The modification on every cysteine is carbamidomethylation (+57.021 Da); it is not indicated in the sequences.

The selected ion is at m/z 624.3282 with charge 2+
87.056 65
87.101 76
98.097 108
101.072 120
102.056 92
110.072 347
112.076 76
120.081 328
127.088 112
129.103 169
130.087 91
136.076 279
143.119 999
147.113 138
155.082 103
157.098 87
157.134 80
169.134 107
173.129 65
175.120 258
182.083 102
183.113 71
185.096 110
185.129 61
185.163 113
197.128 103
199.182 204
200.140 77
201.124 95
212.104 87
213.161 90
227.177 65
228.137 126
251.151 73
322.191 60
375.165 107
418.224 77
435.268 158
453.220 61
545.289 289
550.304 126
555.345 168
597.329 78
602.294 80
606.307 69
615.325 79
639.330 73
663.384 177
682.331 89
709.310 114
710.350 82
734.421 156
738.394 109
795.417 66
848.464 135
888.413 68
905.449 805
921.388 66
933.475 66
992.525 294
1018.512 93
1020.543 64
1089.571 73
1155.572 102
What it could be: {"TGPSGNALDLFR": "99%"}
Molecular formula: C54H86N16O18; Mass error: +9.0 ppm; Intensity explained: 26%; Cleavages seen: 9 of 11; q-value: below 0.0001; Protein match: Solute carrier family 22 member 13 (SLC22A13, Q9Y226); Protein positions: 315-326; Residues the ladder does not order: T1-G2, S4-G5
Assignments: 120.08 imm. F, 992.53 y_9, 545.29 y_10++, 175.12 y_1, 663.38 y_5, 435.27 y_3, 734.42 y_6, 848.46 y_7, 550.30 y_4, 228.14 a_3, 615.33 precursor-H2O++, 1089.57 y_10, 87.06 imm. N, 322.19 y_2

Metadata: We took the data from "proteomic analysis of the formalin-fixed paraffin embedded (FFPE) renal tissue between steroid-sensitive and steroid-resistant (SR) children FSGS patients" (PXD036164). Sample from Homo sapiens. Pediatric focal segmental glomerulosclerosis patients were compared by steroid response to find proteins and pathways linked to steroid resistance. Formalin-fixed paraffin-embedded renal biopsies from steroid-sensitive and steroid-resistant patients were profiled by label-free LC-MS/MS proteomics. Sample conditions: material: kidney biopsy, formalin-fixed paraffin-embedded; clinical group: focal segmental glomerulosclerosis (children). The sample was digested using trypsin. Fragmentation by HCD; spectra measured on Q Exactive HF.